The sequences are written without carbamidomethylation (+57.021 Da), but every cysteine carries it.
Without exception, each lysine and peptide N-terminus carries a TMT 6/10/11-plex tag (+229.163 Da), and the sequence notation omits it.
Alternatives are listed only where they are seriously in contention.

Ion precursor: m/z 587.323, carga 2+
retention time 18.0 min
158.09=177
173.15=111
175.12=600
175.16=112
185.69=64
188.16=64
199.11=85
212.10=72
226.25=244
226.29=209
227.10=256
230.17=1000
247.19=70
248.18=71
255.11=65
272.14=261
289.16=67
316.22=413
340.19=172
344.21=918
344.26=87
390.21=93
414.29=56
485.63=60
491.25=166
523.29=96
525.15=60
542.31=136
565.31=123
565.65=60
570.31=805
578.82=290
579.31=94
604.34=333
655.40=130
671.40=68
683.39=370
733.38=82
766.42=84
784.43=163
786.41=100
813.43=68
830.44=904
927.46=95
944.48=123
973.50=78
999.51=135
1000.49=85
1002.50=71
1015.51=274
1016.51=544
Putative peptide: NPEITTNR
Confidence: 0.99
Modifications: only the fixed ones | Bond coverage: 7 of 7 | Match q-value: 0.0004 | Protein match: Actin nucleation-promoting factor WASL (WASL, O00401) | Organism: Homo sapiens | Neutral mass: 1172.631 Da
Explained peaks: 175.12: y1; 289.16: y2; 390.21: y3; 491.25: y4; 604.34: y5; 733.38: y6; 830.44: y7; 344.21: b1; 570.31: b3; 683.39: b4; 784.43: b5; 158.09: y1-NH3; 272.14: y2-NH3; 766.42: b5-H2O; 316.22: a1; 542.31: a3; 655.40: a4; 578.82: precursor-NH3^2; 199.11: PE-CO internal; 227.10: PE internal; 340.19: PEI internal; 230.17: whole tag

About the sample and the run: The sample derives from Homo sapiens. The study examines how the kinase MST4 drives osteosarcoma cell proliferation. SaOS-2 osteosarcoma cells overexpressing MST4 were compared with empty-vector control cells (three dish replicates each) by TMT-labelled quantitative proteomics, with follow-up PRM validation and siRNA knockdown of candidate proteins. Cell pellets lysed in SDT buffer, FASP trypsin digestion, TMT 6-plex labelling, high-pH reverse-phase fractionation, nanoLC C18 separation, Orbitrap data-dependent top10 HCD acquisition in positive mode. Sample conditions: strain: SaOS-2; material: osteosarcoma cells; tmt mix: MST4 overexpression and empty vector control, three replicates each. The digesting enzyme was trypsin. For these measurements the instrument was Orbitrap Fusion and fragmentation was done by HCD.